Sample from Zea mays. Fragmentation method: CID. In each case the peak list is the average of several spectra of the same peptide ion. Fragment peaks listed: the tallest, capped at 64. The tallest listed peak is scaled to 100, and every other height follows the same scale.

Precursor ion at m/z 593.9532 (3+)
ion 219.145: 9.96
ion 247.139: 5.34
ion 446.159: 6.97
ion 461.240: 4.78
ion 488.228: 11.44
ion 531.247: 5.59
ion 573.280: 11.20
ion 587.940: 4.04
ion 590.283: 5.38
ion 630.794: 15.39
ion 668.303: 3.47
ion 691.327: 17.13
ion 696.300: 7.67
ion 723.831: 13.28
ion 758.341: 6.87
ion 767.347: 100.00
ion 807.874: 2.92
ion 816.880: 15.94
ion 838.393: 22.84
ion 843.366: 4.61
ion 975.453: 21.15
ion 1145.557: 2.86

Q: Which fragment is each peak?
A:
219.145	a2+
247.139	b2+
446.159	internal SWDG
461.240	y4+
488.228	y8++
573.280	y10++
587.940	precursor-H2O+++
590.283	y5+
630.794	y11++
691.327	y6+
723.831	y12++
758.341	y13-H2O++
767.347	y13++
807.874	y14-H2O++
816.880	y14++
838.393	y7+
975.453	y8+
1145.557	y10+

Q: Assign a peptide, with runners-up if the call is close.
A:
1. FVSWDGIHFTEATNR, probability 0.99

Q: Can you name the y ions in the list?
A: y4, y5, y6, y7, y8, y10, y11, y12, y13 and y14.

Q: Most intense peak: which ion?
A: Ion y13++ is the peak at m/z 767.347: the last 13 residues (SWDGIHFTEATNR), charge 2+.

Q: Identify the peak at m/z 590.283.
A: mz=590.283; ion=y5+; description=the last 5 residues (EATNR), charge 1+

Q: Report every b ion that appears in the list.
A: b2.